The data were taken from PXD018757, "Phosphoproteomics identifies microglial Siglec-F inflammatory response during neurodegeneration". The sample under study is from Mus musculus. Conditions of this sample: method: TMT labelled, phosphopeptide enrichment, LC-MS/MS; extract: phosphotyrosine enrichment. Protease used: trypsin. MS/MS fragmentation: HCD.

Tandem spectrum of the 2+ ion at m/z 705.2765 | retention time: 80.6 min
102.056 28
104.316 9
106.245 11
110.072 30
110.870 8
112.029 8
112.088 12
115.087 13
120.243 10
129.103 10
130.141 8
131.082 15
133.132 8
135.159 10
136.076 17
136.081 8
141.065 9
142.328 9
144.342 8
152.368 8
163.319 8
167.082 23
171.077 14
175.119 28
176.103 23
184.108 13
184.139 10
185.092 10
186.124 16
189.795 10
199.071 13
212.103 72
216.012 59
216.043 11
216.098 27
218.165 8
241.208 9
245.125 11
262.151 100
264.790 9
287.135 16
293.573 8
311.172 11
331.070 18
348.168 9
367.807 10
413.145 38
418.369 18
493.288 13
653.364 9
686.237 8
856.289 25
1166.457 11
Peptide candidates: no confident match
Observed mass: 1408.538 Da